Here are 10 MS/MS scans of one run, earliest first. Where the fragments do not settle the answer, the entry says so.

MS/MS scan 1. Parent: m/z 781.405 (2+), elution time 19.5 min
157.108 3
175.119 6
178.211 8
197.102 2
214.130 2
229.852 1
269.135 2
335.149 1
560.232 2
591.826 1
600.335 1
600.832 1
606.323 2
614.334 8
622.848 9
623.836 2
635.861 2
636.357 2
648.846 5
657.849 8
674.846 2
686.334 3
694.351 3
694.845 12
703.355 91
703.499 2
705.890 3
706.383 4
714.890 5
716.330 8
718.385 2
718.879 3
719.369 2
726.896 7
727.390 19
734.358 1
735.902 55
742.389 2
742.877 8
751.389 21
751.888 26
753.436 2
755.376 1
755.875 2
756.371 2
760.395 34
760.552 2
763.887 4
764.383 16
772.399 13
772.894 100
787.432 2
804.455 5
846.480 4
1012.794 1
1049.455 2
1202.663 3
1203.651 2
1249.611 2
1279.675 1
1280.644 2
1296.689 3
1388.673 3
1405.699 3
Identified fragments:
* 175.119 = y1
* 335.149 = y2
* 716.330 = y5
* 674.846 = y11++
* 1405.699 = y12
* 703.355 = y12++
* 214.130 = b2
* 846.480 = b8
* 614.334 = b11++
* 694.351 = b12++
* 157.108 = y1-H2O
* 1388.673 = y12-NH3
* 694.845 = y12-NH3++
* 197.102 = b2-NH3
* 772.399 = precursor-H2O++
* 772.894 = precursor-NH3++
Peptide matches:
* RGPGKGHRPFHC(+57.02)R, 0.90
Intensity explained: 47%
Cleavages seen: 5 of 12
Residues the ladder does not order: P3-R8, P9-H11

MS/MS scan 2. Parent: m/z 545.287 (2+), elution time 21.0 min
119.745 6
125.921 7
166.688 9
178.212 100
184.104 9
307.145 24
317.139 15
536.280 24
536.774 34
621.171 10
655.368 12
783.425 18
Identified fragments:
* 307.145 = y2
* 317.139 = b2
* 655.368 = b5
* 783.425 = b6
* 536.280 = precursor-H2O++
* 536.774 = precursor-NH3++
Peptide matches:
* C(+57.02)RPKLQC(+57.02)K, 0.90
Intensity explained: 47%
Cleavages seen: 3 of 7
Organism: Macaca mulatta
Residues the ladder does not order: C1-R2, P3-L5, C7-K8

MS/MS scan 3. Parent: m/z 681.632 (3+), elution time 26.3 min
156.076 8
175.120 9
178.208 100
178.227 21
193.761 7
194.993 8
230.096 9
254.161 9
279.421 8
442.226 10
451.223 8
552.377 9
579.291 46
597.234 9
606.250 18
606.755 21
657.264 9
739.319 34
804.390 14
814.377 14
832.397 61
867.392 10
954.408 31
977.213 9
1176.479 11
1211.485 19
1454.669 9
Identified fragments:
* 175.120 = y1
* 579.291 = y5
* 739.319 = y6
* 867.392 = y7
* 954.408 = y8
* 1211.485 = y10
* 606.250 = y10++
* 254.161 = b2
* 832.397 = b7
* 597.234 = y10-H2O++
* 814.377 = b7-H2O
* 606.755 = y10++ isotope
Peptide matches:
* RPYQEGTPC(+57.02)SQC(+57.02)PSGYR, 0.90
Intensity explained: 54%
Cleavages seen: 7 of 16
Residues the ladder does not order: R1-P2, Y3-T7, P8-C9, P13-Y16

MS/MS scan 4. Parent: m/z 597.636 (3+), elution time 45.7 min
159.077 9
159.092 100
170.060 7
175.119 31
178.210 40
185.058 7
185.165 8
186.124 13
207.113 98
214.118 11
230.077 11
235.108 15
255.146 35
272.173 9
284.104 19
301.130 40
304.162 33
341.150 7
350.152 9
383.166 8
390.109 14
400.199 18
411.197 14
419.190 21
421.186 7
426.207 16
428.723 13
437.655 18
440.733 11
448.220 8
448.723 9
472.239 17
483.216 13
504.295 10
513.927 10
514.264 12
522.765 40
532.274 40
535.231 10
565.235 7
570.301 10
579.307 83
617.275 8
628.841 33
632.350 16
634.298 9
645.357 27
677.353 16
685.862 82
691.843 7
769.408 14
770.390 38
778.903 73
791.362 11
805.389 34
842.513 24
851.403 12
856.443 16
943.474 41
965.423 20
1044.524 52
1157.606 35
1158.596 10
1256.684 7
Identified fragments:
* 175.119 = y1
* 504.295 = y4
* 632.350 = y5
* 769.408 = y6
* 856.443 = y7
* 428.723 = y7++
* 943.474 = y8
* 472.239 = y8++
* 1044.524 = y9
* 522.765 = y9++
* 1157.606 = y10
* 579.307 = y10++
* 1256.684 = y11
* 628.841 = y11++
* 685.862 = y12++
* 778.903 = y13++
* 235.108 = b2
* 421.186 = b3
* 535.231 = b4
* 634.298 = b5
* 570.301 = y10-H2O++
* 677.353 = y12-NH3++
* 770.390 = y13-NH3++
* 617.275 = b5-NH3
* 207.113 = a2
* 186.124 = internal-NV-CO
* 214.118 = internal-NV
* 301.130 = internal-WN
* 350.152 = internal-YW
* 400.199 = internal-WNV
* 159.092 = imm W
Peptide matches:
* AYWNVLTSSHQNSKR, 0.99
Intensity explained: 64%
Cleavages seen: 11 of 14
Organism: Macaca mulatta
Residues the ladder does not order: A1-Y2, N12-K14
Likely co-fragmented peptide: DNC(+57.02)C(+57.02)ILDER [z=2] - b2 230.077, y2 304.162, b3 390.109, y3 419.190, y4 532.274, y5 645.357, y6 805.389, y7 965.423

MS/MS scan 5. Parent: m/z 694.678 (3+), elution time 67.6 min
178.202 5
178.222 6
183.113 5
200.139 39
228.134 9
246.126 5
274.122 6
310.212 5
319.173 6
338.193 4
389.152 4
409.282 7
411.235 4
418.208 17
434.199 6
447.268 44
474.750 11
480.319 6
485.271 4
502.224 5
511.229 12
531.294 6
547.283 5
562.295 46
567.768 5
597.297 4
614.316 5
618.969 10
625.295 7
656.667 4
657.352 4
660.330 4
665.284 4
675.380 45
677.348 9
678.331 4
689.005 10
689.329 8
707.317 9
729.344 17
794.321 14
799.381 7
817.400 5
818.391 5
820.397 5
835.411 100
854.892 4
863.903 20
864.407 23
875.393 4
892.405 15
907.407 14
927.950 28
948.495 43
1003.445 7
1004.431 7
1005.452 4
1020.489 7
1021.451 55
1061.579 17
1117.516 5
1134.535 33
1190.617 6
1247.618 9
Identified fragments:
* 835.411 = y7
* 418.208 = y7++
* 948.495 = y8
* 474.750 = y8++
* 1061.579 = y9
* 531.294 = y9++
* 1021.451 = b10
* 1134.535 = b11
* 1247.618 = b12
* 817.400 = y7-H2O
* 818.391 = y7-NH3
* 1003.445 = b10-H2O
* 689.005 = precursor-NH3+++
Peptide matches:
* SEIGSSMSEILLSQVTNMR, 0.60
* other, 0.40

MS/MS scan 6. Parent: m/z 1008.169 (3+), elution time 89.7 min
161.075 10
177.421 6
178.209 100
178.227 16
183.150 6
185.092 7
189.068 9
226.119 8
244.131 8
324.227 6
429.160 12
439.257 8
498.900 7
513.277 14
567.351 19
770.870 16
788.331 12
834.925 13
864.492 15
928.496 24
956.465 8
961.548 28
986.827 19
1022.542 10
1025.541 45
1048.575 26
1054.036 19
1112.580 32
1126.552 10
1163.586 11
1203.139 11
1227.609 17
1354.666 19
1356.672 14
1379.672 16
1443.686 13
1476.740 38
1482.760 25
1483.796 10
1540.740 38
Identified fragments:
* 928.496 = y8
* 1025.541 = y9
* 513.277 = y9++
* 1112.580 = y10
* 1227.609 = y11
* 1356.672 = y12
* 1443.686 = y13
* 1540.740 = y14
* 770.870 = y14++
* 834.925 = y15++
* 1054.036 = y19++
* 1203.139 = y22++
* 189.068 = b2
* 788.331 = b8
* 1126.552 = b11
* 1354.666 = b13
* 1482.760 = b14
* 864.492 = y8-CH4SO
* 961.548 = y9-CH4SO
* 1048.575 = y10-CH4SO
* 1476.740 = y14-CH4SO
* 161.075 = a2
* 185.092 = internal-PS
* 244.131 = internal-DK
* 324.227 = internal-PII
* 429.160 = internal-PSED
* 439.257 = internal-PIID
* 567.351 = internal-PIIDK
Peptide matches:
* GMADQDGLKPIIDKPSEDSPPLEM(+15.99)LGPR, 0.90
Intensity explained: 70%
Cleavages seen: 13 of 27
Organism: Macaca mulatta
Residues the ladder does not order: G1-M2, A3-D6, G7-L8, P10-I11, I12-D13, P21-R28

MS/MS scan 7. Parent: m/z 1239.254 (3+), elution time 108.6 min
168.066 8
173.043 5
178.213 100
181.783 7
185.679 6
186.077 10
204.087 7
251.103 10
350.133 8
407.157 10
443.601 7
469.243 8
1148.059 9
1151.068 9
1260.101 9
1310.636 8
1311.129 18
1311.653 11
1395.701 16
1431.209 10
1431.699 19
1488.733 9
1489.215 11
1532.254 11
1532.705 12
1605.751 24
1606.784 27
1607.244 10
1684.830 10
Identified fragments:
* 1151.068 = y21++
* 1260.101 = y23++
* 1310.636 = y24++
* 1395.701 = y26++
* 1431.209 = y27++
* 1488.733 = y28++
* 1532.254 = y29++
* 1605.751 = y30++
* 350.133 = b3
* 407.157 = b4
* 251.103 = a2
* 1311.129 = y24++ isotope
* 1431.699 = y27++ isotope
Peptide matches:
* DYAGVFSDAGLTFASSSGQQTAQRAELQC(+57.02)PQPATR, 0.90
Intensity explained: 39%
Cleavages seen: 10 of 34
Residues the ladder does not order: D1-A3, G10-L11, F13-A14, S15-R35

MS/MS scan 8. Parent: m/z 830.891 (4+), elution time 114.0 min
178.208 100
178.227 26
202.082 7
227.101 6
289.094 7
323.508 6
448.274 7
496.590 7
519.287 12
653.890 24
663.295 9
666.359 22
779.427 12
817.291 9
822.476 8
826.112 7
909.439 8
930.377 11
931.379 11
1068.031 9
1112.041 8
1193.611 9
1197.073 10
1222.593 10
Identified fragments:
* 519.287 = y5
* 666.359 = y6
* 779.427 = y7
* 1193.611 = y11
* 289.094 = b2
* 817.291 = b7
* 930.377 = b8
* 909.439 = y17-H2O++
* 931.379 = b8 isotope
Peptide matches:
* C(+57.02)QPVDC(+57.02)GIPESIENGKVEDPESTLFGSVTR, 0.60
* other, 0.40

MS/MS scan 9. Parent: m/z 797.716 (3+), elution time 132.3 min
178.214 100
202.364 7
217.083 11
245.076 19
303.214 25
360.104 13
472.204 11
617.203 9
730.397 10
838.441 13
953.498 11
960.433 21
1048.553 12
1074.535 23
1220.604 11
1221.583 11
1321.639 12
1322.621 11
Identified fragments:
* 303.214 = y2
* 730.397 = y7
* 960.433 = y9
* 1220.604 = y11
* 1321.639 = y12
* 838.441 = y15++
* 245.076 = b2
* 360.104 = b3
* 617.203 = b5
* 472.204 = y9-NH3++
* 217.083 = a2
Peptide matches:
* DEDQEVLLQTFLDDASPGDKR, 0.90
Intensity explained: 47%
Cleavages seen: 9 of 20
Residues the ladder does not order: D1-E2, Q4-E5, L7-Q9, F11-L12, A15-D19, K20-R21

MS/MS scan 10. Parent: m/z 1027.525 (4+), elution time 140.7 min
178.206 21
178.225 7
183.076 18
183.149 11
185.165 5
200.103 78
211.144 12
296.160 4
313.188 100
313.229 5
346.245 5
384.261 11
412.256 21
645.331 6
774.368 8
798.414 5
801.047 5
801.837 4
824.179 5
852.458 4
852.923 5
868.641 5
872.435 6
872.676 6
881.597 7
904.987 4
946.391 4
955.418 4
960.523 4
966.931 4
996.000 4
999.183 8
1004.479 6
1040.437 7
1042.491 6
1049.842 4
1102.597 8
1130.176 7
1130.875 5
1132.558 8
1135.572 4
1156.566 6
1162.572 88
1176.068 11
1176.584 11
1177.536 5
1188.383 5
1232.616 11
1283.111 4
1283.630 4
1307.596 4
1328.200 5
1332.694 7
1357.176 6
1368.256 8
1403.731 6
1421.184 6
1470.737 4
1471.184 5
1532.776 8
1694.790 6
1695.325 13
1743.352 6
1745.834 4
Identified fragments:
* 346.245 = y3
* 960.523 = y8
* 1102.597 = y10
* 1332.694 = y12
* 1403.731 = y13
* 1532.776 = y14
* 996.000 = y18++
* 1132.558 = y21++
* 1176.068 = y22++
* 1232.616 = y23++
* 1421.184 = y26++
* 1470.737 = y27++
* 1743.352 = y32++
* 1162.572 = y32+++
* 200.103 = b2
* 313.188 = b3
* 412.256 = b4
* 183.076 = b2-NH3
* 296.160 = b3-NH3
* 384.261 = a4
* 183.149 = internal-PL-CO
* 211.144 = internal-PL
Peptide matches:
* AQLVPLPPSTYVEFTISGTDC(+57.02)VAKEATEAANC(+57.02)NLLAKK, 0.90
Intensity explained: 63%
Cleavages seen: 16 of 37
Residues the ladder does not order: A1-Q2, P5-L6, P7-Y11, E13-T15, G18-D20, C21-K24, T27-E28, N31-L35, A36-K38

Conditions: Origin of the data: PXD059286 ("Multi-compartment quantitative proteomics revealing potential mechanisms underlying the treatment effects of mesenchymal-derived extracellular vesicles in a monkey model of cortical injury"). This sample is of Macaca mulatta origin. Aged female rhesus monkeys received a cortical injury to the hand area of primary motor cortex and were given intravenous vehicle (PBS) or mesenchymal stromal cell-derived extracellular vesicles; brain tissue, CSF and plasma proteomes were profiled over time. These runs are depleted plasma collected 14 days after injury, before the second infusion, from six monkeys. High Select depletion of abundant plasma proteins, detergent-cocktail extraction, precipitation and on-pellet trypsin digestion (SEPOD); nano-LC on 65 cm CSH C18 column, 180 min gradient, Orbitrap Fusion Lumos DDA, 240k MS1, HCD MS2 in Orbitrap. The sample: material: depleted plasma; health: cortical injury of primary motor cortex; time: 14 days after injury (before second infusion). Digestion enzyme: trypsin. Fragmentation: HCD; instrument: Orbitrap Fusion Lumos.